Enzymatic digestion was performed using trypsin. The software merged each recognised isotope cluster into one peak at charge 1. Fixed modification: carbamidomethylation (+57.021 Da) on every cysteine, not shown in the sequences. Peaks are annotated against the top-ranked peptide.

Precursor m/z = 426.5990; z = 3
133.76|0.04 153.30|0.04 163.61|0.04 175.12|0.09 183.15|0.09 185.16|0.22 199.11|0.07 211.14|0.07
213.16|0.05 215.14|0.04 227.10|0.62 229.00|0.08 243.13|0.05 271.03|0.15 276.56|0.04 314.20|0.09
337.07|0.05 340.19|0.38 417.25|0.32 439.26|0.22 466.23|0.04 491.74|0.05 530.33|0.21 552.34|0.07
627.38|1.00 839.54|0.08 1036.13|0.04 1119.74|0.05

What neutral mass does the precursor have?
1276.775 Da, found by subtracting 1.00728 from the m/z and multiplying the difference by 3.

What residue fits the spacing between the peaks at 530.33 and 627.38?
The spacing of 97.05 matches proline (P), whose residue mass is 97.05.

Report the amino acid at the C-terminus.
Arginine, symbol R.

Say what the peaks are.
175.12,y_1
417.25,y_3
530.33,y_4
627.38,y_5
314.20,y_5(2+)
839.54,y_7
213.16,b_2
439.26,b_4
552.34,b_5
185.16,a_2
183.15,internal LP-CO
199.11,internal PE-CO
211.14,internal LP
215.14,internal EI-CO
227.10,internal PE
243.13,internal EI
340.19,internal LPE

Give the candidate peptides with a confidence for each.
VLPEIVPILER
Match probability: 99%
Runners-up: none in contention

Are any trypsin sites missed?
Zero missed sites.

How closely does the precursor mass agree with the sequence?
The calculated m/z comes out at 426.5991, for an error of -0.2 ppm.

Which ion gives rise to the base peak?
Ion y_5 is the peak at m/z 627.38: the last 5 residues (PILER), charge 1+.

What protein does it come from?
LOW QUALITY PROTEIN: eIF-2-alpha kinase activator GCN1 (LOC118266886, A0A9R0EI93, Spodoptera frugiperda), residues 1949 to 1959; it is shared, with other genes numbering 2.